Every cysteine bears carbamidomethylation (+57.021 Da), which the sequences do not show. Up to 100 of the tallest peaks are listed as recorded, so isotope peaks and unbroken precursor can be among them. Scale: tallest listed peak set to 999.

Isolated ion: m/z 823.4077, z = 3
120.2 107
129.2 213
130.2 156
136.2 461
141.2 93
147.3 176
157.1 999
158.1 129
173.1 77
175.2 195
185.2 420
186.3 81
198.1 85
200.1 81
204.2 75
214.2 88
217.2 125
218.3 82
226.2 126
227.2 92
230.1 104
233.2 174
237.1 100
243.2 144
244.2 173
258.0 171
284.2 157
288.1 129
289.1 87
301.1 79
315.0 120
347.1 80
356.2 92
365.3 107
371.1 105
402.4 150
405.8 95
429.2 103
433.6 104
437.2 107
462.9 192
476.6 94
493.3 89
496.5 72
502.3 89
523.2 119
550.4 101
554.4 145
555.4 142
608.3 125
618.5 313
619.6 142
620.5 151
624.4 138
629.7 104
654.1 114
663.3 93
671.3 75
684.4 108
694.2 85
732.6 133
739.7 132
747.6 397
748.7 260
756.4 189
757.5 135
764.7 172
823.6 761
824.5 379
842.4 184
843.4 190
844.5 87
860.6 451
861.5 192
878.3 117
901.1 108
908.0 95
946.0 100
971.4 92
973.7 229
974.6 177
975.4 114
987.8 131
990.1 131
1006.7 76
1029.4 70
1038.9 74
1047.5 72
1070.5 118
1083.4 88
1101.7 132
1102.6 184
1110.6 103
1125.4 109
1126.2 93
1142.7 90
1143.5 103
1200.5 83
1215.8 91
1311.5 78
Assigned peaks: 147.3: y1 +K, 402.4: y3 +RV, 618.5: y5 +SE, 747.6: y6 +E, 860.6: y7 +L, 973.7: y8 +L, 1101.7: y9 +Q, 1215.8: y10 +N, 1142.7: y19++, 185.2: b2 +AI, 550.4: b5 +SDY, 684.4: b12++, 129.2: y1-H2O, 136.2: immonium Y, 619.6: y5 iso1, 974.6: y8 iso1
Proposed peptide: AISDYM[Oxidation]KDNAQNQLLESERVK
Match confidence: very high
Also possible: none close
Molecular formula: C103H170N30O38S
Error: -0.0 ppm
Intensity explained: 24%
Cleavages seen: 10 of 20
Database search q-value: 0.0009
Stretches of unproven order: A1-I2, S3-Y5, M6-Q11, S17-E18, R19-V20

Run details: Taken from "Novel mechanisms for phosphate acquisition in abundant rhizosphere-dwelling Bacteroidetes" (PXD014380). This sample is of Flavobacterium sp. 316 origin. Conditions of this sample: strain: DSM2064 (UW101); treatment: phosphate replete; dose: 1.4 mM KH2PO4; medium: Minimal A medium with glucose. Digestion enzyme: trypsin. The measurements were made on Orbitrap Fusion ETD. Fragment masses are of low resolution, good to about 0.5 m/z.